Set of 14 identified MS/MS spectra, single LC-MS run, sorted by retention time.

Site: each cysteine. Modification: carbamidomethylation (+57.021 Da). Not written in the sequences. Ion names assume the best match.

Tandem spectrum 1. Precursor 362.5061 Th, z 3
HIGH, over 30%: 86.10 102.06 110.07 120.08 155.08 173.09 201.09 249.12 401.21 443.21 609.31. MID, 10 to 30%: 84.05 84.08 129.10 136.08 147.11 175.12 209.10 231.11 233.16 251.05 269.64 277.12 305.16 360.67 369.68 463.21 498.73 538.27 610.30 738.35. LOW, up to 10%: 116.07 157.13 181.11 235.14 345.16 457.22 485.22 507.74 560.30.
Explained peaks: 175.12 [y1], 401.21 [y3], 538.27 [y4], 269.64 [y4(2+)], 609.31 [y5], 305.16 [y5(2+)], 738.35 [y6], 369.68 [y6(2+)], 443.21 [y7(2+)], 507.74 [y8(2+)], 201.09 [b2], 360.67 [y6-H2O(2+)], 498.73 [y8-H2O(2+)], 173.09 [a2], 181.11 [int. AH-CO], 209.10 [int. AH], 249.12 [int. EF-CO], 277.12 [int. EF], 485.22 [int. FEAH], 84.05 [imm E-H2O], 102.06 [imm E], 110.07 [imm H], 120.08 [imm F]
Candidates:
1) AEFEAHPER (99%)
Mods: none
Molecular formula: C47H68N14O16
Precursor mass error: +2.5 ppm
Share of listed intensity explained: 75%
Source protein: Saccharopine dehydrogenase (NAD(+), L-glutamate-forming) (WBGene00106812, A0A8R1UD23)
Precursor neutral mass: 1084.496 Da

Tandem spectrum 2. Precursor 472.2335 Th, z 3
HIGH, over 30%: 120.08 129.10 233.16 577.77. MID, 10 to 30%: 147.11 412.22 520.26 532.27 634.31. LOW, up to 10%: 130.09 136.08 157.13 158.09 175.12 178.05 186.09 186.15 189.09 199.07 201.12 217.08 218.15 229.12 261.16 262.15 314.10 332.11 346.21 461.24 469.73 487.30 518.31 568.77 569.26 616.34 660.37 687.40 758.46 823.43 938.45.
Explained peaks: 147.11 [y1], 218.15 [y2], 346.21 [y3], 461.24 [y4], 532.27 [y5], 660.37 [y6], 823.43 [y7], 412.22 [y7(2+)], 938.45 [y8], 469.73 [y8(2+)], 520.26 [y9(2+)], 577.77 [y10(2+)], 634.31 [y11(2+)], 261.16 [b2], 129.10 [y1-H2O], 130.09 [y1-NH3], 201.12 [y2-NH3], 568.77 [y10-H2O(2+)], 569.26 [y10-NH3(2+)], 233.16 [a2], 189.09 [int. DT-CO], 199.07 [int. DT-H2O], 217.08 [int. DT], 229.12 [int. ID], 314.10 [int. DTD-H2O], 332.11 [int. DTD], 120.08 [imm F], 136.08 [imm Y]
Candidates:
1) FIDTDYKADQAK (99%)
Mods: none
Molecular formula: C63H95N15O22
Precursor mass error: +0.7 ppm
Share of listed intensity explained: 87%
Precursor neutral mass: 1413.679 Da

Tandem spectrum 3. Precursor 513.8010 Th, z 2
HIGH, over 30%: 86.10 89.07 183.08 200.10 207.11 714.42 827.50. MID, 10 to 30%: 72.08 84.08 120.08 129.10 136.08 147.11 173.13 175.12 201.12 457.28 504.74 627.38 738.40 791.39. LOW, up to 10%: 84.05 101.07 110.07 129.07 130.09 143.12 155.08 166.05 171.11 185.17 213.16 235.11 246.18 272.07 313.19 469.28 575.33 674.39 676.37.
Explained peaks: 147.11 [y1], 457.28 [y5], 627.38 [y7], 714.42 [y8], 827.50 [y9], 200.10 [b2], 313.19 [b3], 129.10 [y1-H2O], 130.09 [y1-NH3], 201.12 [y2-NH3], 469.28 [y10-H2O(2+)], 183.08 [b2-NH3], 143.12 [int. GL-CO], 171.11 [int. GL], 84.05 [imm Q-NH3], 84.08 [imm K-NH3], 86.10 [imm L/I], 101.07 [imm Q]
Candidates:
1) AQLSGLPAAAK (99%)
Mods: none
Molecular formula: C45H79N13O14
Precursor mass error: +0.5 ppm
Share of listed intensity explained: 61%
Source protein: Ribosomal protein L2 C-terminal domain-containing protein (WBGene00305213, A0A8R1V834)
Precursor neutral mass: 1025.587 Da

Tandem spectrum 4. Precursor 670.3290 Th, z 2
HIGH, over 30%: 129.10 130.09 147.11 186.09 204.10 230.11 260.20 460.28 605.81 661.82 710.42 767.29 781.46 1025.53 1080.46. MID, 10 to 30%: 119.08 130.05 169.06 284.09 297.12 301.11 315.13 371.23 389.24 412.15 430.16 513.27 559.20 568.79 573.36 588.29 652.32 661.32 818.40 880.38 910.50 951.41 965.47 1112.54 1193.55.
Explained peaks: 147.11 [y1], 260.20 [y2], 389.24 [y3], 460.28 [y4], 573.36 [y5], 710.42 [y6], 781.46 [y7], 910.50 [y8], 1025.53 [y9], 513.27 [y9(2+)], 605.81 [y11(2+)], 130.05 [b1], 315.13 [b3], 430.16 [b4], 559.20 [b5], 767.29 [b7], 880.38 [b8], 951.41 [b9], 1080.46 [b10], 1193.55 [b11], 129.10 [y1-H2O], 130.09 [y1-NH3], 371.23 [y3-H2O], 568.79 [y10-NH3(2+)], 169.06 [b2-H2O], 297.12 [b3-H2O], 412.15 [b4-H2O], 661.32 [precursor-H2O(2+)], 661.82 [precursor-NH3(2+)], 186.09 [int. GQ], 301.11 [int. GQD]
Candidates:
1) (ac)-SGQDEAHLAELK (99%)
Mods: acetylation on the N-terminus
Molecular formula: C56H90N16O22
Precursor mass error: +1.4 ppm
Share of listed intensity explained: 83%
Source protein: 40S ribosomal protein S15 (WBGene00112572, A0A8R1UIG4)
Precursor neutral mass: 1338.643 Da

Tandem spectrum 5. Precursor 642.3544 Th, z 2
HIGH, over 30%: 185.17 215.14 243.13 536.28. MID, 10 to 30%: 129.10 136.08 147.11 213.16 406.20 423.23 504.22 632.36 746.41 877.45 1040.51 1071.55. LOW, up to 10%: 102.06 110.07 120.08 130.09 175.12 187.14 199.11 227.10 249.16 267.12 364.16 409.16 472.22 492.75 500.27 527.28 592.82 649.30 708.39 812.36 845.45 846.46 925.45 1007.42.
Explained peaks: 147.11 [y1], 708.39 [y6], 845.45 [y7], 423.23 [y7(2+)], 1071.55 [y9], 536.28 [y9(2+)], 592.82 [y10(2+)], 213.16 [b2], 129.10 [y1-H2O], 130.09 [y1-NH3], 527.28 [y9-H2O(2+)], 185.17 [a2], 199.11 [int. PE-CO], 227.10 [int. PE], 364.16 [int. PEH], 102.06 [imm E], 110.07 [imm H], 136.08 [imm Y]
Candidates:
1) VLPEHAVDYIK (99%)
Mods: none
Molecular formula: C60H94N14O17
Precursor mass error: +1.6 ppm
Share of listed intensity explained: 55%
Source protein: Propionyl-CoA carboxylase alpha chain, mitochondrial (WBGene00113354, A0A2A6BGC9)
Precursor neutral mass: 1282.694 Da

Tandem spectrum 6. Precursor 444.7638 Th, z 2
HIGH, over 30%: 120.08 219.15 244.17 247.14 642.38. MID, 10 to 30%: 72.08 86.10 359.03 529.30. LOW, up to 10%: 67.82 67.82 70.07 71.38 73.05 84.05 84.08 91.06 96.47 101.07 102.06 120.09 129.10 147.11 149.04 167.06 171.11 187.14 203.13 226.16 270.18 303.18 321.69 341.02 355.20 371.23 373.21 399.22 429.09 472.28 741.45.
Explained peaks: 147.11 [y1], 244.17 [y2], 373.21 [y3], 472.28 [y4], 529.30 [y5], 642.38 [y6], 321.69 [y6(2+)], 741.45 [y7], 371.23 [y7(2+)], 247.14 [b2], 129.10 [y1-H2O], 226.16 [y2-H2O], 355.20 [y3-H2O], 219.15 [a2], 171.11 [int. LG], 270.18 [int. VLG], 399.22 [int. LGVE], 70.07 [imm P], 72.08 [imm V], 84.05 [imm E-H2O], 84.08 [imm K-NH3], 86.10 [imm L/I], 102.06 [imm E], 120.08 [imm F]
Candidates:
1) FVLGVEPK (99%)
Mods: none
Molecular formula: C43H69N9O11
Precursor mass error: +1.6 ppm
Share of listed intensity explained: 85%
Source protein: Mitochondrial 2-oxoglutarate/malate carrier protein (WBGene00090651, A0A2A6BUV7)
Precursor neutral mass: 887.513 Da

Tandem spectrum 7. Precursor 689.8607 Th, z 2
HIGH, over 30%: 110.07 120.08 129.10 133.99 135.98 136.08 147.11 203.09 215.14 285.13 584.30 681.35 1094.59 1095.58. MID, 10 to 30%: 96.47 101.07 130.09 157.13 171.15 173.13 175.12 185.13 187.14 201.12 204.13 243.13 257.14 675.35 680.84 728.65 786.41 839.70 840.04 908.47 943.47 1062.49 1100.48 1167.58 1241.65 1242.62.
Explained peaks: 147.11 [y1], 204.13 [y2], 1094.59 [y11], 1241.65 [y12], 285.13 [b2], 129.10 [y1-H2O], 130.09 [y1-NH3], 257.14 [a2], 681.35 [precursor-NH3(2+)], 101.07 [imm Q], 110.07 [imm H], 120.08 [imm F]
Candidates:
1) HFSVGQFVTATGK (90%)
Mods: none
Molecular formula: C63H95N17O18
Precursor mass error: +2.0 ppm
Share of listed intensity explained: 39%
Source protein: F-box/SPRY domain-containing protein 1 (WBGene00109391, A0A2A6BJ69)
Precursor neutral mass: 1377.707 Da

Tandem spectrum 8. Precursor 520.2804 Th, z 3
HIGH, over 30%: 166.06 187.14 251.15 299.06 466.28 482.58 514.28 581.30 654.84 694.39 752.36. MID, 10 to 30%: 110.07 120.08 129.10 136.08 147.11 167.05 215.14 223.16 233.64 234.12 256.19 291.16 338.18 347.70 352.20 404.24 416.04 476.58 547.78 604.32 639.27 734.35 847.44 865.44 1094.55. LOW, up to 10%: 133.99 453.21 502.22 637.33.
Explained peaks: 147.11 [y1], 466.28 [y3], 233.64 [y3(2+)], 581.30 [y4], 291.16 [y4(2+)], 694.39 [y5], 347.70 [y5(2+)], 404.24 [y6(2+)], 1094.55 [y9], 547.78 [y9(2+)], 604.32 [y10(2+)], 654.84 [y11(2+)], 482.58 [y12(3+)], 251.15 [b2], 352.20 [b3], 637.33 [b6], 752.36 [b7], 865.44 [b8], 129.10 [y1-H2O], 734.35 [b7-H2O], 847.44 [b8-H2O], 223.16 [a2], 514.28 [precursor-H2O(3+)], 187.14 [int. TL-CO], 215.14 [int. TL], 110.07 [imm H], 136.08 [imm Y]
Candidates:
1) LHTLGDDLLDYRK (99%)
Mods: none
Molecular formula: C69H111N19O22
Precursor mass error: +2.7 ppm
Share of listed intensity explained: 79%
Source protein: Lam-1 (WBGene00098403, A0A2A6CB13)
Precursor neutral mass: 1557.819 Da

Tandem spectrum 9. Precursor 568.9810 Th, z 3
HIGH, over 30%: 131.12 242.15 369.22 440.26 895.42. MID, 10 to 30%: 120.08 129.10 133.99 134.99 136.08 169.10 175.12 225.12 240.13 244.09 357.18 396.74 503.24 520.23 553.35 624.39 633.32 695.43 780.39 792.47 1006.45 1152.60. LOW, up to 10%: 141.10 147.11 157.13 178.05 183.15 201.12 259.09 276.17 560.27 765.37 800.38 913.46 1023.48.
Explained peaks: 175.12 [y1], 369.22 [y3], 440.26 [y4], 553.35 [y5], 624.39 [y6], 695.43 [y7], 792.47 [y8], 396.74 [y8(2+)], 800.38 [b7], 913.46 [b8], 1152.60 [b11], 240.13 [b2-H2O]
Candidates:
1) EKELQGDLPAAIAPPR (99%)
Mods: none
Molecular formula: C75H125N21O24
Precursor mass error: +0.3 ppm
Share of listed intensity explained: 31%
Source protein: Oligopeptide transporter 1 (WBGene00113119, A0A2A6B2J5)
Precursor neutral mass: 1703.921 Da

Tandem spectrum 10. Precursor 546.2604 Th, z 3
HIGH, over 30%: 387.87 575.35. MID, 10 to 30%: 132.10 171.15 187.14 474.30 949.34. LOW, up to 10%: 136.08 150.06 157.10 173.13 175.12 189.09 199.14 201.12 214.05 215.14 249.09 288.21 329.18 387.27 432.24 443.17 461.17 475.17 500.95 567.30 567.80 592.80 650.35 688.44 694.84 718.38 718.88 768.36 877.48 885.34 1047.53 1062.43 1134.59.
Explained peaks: 175.12 [y1], 288.21 [y2], 387.27 [y3], 474.30 [y4], 575.35 [y5], 688.44 [y6], 1047.53 [y9], 592.80 [y10(2+)], 694.84 [y12(2+)], 768.36 [y13(2+)], 249.09 [b2], 949.34 [b8], 475.17 [b8(2+)], 1062.43 [b9], 885.34 [b8-CH4SO]
Candidates:
1) TM(ox)GFHDDEITSVLR (99%)
Mods: oxidation on M2
Molecular formula: C69H109N19O25S
Precursor mass error: +1.9 ppm
Share of listed intensity explained: 36%
Source protein: Nmy-1 (WBGene00095254, A0A2A6CU27)
Precursor neutral mass: 1635.759 Da

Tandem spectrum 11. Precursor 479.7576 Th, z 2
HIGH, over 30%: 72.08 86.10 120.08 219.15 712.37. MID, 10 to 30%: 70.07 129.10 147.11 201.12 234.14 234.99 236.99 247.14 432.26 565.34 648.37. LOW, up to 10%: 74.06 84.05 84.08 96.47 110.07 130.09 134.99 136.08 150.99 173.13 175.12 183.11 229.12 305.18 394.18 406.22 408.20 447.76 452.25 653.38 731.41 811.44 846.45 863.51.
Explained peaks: 147.11 [y1], 234.14 [y2], 305.18 [y3], 452.25 [y4], 565.34 [y5], 712.37 [y6], 811.44 [y7], 406.22 [y7(2+)], 247.14 [b2], 394.18 [b3], 129.10 [y1-H2O], 130.09 [y1-NH3], 648.37 [y6-CH4SO], 219.15 [a2], 447.76 [precursor-CH4SO(2+)], 408.20 [int. M(ox)LF], 72.08 [imm V], 84.08 [imm K-NH3], 86.10 [imm L/I], 120.08 [imm F]
Candidates:
1) FVM(ox)LFASK (99%)
Mods: oxidation on M3
Molecular formula: C46H71N9O11S
Precursor mass error: +1.3 ppm
Share of listed intensity explained: 72%
Source protein: Protein disulfide-isomerase (WBGene00277531, A0A2A6CTN6)
Precursor neutral mass: 957.501 Da

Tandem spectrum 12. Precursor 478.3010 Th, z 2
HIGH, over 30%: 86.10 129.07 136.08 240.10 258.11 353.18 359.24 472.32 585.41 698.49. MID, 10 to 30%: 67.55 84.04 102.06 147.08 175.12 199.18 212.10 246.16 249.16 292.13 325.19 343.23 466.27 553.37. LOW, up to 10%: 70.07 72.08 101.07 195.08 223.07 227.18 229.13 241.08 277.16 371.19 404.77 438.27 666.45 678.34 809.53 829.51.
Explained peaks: 175.12 [y1], 246.16 [y2], 359.24 [y3], 472.32 [y4], 585.41 [y5], 698.49 [y6], 258.11 [b2], 371.19 [b3], 229.13 [y2-NH3], 809.53 [y7-NH3], 240.10 [b2-H2O], 241.08 [b2-NH3], 353.18 [b3-H2O], 466.27 [b4-H2O], 102.06 [a1], 199.18 [int. LL-CO], 227.18 [int. LL], 84.04 [imm E-H2O], 86.10 [imm L/I], 101.07 [imm Q]
Candidates:
1) EQLLILAR (99%)
Mods: none
Molecular formula: C43H78N12O12
Precursor mass error: +1.3 ppm
Share of listed intensity explained: 73%
Source protein: 26S proteasome non-ATPase regulatory subunit 2 (WBGene00098470, A0A2A6CAQ7)
Precursor neutral mass: 954.587 Da
Probable second peptide in the scan: GAYLPLPVK, charge 2, m/z 479.29; its peaks: 129.07 [b2], 292.13 [b3], 343.23 [y3], 553.37 [y5], 666.45 [y6]

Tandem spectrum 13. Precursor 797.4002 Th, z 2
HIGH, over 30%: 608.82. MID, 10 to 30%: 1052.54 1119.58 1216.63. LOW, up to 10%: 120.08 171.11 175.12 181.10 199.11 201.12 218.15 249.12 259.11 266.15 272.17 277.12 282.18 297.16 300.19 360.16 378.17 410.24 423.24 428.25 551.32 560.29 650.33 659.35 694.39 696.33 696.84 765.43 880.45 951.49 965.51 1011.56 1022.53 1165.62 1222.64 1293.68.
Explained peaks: 175.12 [y1], 423.24 [y3], 694.39 [y6], 765.43 [y7], 880.45 [y8], 951.49 [y9], 1022.53 [y10], 1119.58 [y11], 560.29 [y11(2+)], 1216.63 [y12], 608.82 [y12(2+)], 659.35 [y13(2+)], 277.12 [b2], 378.17 [b3], 259.11 [b2-H2O], 360.16 [b3-H2O], 696.33 [b7-H2O], 249.12 [a2], 171.11 [int. TP-CO], 181.10 [int. TP-H2O], 199.11 [int. TP], 201.12 [int. TV], 266.15 [int. PPA], 120.08 [imm F]
Candidates:
1) EFTPPAADAATVTFR (99%)
Mods: none
Molecular formula: C72H108N18O23
Precursor mass error: +1.5 ppm
Share of listed intensity explained: 81%
Source protein: phosphoethanolamine N-methyltransferase (WBGene00106329, A0A454XWE5)
Precursor neutral mass: 1592.786 Da

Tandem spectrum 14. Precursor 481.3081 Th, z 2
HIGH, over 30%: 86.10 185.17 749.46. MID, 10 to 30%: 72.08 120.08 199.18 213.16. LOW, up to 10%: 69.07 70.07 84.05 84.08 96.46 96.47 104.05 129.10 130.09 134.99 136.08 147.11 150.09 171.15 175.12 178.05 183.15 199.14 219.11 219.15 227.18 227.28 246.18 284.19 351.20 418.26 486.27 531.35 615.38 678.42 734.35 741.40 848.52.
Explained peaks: 147.11 [y1], 246.18 [y2], 418.26 [y4], 531.35 [y5], 678.42 [y6], 749.46 [y7], 848.52 [y8], 213.16 [b2], 284.19 [b3], 129.10 [y1-H2O], 130.09 [y1-NH3], 185.17 [a2], 219.11 [int. AF], 72.08 [imm V], 84.08 [imm K-NH3], 86.10 [imm L/I], 120.08 [imm F]
Candidates:
1) IVAFLTAVK (99%)
Mods: none
Molecular formula: C47H80N10O11
Precursor mass error: +0.9 ppm
Share of listed intensity explained: 77%
Source protein: Lpd-9 (WBGene00278483, A0A454XYQ3)
Precursor neutral mass: 960.602 Da

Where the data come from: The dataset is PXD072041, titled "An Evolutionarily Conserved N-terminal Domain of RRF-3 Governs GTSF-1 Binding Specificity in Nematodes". The study covers Caenorhabditis briggsae and Pristionchus pacificus. Conditions of this sample: material: whole animals (gravid adults); genotype: wild type; treatment: IgG control (rabbit IgG); time: adult; extract: immunoprecipitation. The peptides come from proteins digested with trypsin. Instrument: Q Exactive Plus (fragmentation by HCD).